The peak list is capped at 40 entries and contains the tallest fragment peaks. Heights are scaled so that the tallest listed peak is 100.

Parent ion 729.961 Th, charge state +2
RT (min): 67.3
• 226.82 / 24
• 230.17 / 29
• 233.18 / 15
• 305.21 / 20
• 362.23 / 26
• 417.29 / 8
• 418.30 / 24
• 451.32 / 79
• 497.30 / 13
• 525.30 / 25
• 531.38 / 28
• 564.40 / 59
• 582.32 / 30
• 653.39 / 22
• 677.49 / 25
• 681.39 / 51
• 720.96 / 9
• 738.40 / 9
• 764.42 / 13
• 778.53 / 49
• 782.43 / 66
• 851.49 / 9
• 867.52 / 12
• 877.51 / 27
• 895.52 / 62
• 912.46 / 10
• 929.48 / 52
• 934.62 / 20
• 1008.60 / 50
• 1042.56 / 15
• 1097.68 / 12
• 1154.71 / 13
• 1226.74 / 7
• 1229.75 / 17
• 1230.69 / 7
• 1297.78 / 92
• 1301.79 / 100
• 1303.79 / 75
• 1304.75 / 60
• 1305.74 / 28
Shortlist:
1. [TMTpro]-GYGVTIIK[TMTpro] (99%)
PTMs: a TMTpro tag on the N-terminus and a TMTpro tag on K8
Formula: C56[13C]14H117N11[15N]4O17
Monoisotopic mass: 1457.9103 Da
Backbone bonds with an ion: 7 of 7
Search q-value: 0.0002
Protein's organism: Bdellovibrio bacteriovorus
Measured neutral mass: 1457.907 Da
Order not fixed by the main ion series: none
Explained peaks: 451.32 (y1), 564.40 (y2), 677.49 (y3), 778.53 (y4), 934.62 (y6), 1097.68 (y7), 362.23 (b1), 525.30 (b2), 582.32 (b3), 681.39 (b4), 782.43 (b5), 895.52 (b6), 1008.60 (b7), 764.42 (b5-H2O), 877.51 (b6-H2O), 497.30 (a2), 653.39 (a4), 867.52 (a6), 720.96 (precursor-H2O(2+)), 305.21 (tag ion)

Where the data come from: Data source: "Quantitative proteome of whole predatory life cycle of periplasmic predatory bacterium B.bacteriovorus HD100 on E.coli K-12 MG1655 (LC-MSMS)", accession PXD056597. Sample from Bdellovibrio bacteriovorus HD100. Conditions of this sample: strain: HD100 and K-12 MG1655; material: cell pellet; genotype: wild type; medium: Ca/HEPES buffer. For digestion, trypsin was used. Analysis was carried out on Orbitrap Fusion Lumos.